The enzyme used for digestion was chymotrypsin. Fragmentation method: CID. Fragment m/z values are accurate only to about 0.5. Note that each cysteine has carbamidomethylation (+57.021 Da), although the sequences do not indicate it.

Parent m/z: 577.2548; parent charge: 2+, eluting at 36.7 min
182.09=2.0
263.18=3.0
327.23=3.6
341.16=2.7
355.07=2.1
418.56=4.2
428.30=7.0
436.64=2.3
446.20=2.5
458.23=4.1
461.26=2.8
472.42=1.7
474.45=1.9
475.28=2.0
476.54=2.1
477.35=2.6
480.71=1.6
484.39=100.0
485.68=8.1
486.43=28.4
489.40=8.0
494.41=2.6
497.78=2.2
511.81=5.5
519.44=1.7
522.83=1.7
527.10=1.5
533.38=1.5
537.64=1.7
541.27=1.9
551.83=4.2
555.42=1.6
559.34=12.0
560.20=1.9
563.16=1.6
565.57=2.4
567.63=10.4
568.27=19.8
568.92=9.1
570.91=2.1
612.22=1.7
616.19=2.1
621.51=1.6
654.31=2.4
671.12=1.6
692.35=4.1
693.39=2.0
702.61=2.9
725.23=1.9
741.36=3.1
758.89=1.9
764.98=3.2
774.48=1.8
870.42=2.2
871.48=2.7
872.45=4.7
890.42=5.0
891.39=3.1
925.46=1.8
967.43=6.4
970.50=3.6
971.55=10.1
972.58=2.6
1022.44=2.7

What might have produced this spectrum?
DAPEEEDHVL (very strong, 99%)

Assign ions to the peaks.
y_8²⁺ (484.39), precursor-H2O²⁺ (568.27), y_6 (741.36), y_7 (870.42), y_8 (967.43), b_9 (1022.44)

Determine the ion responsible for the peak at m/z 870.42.
The signal at m/z 870.42 corresponds to y_7, namely the last 7 residues (EEEDHVL), charge 1+.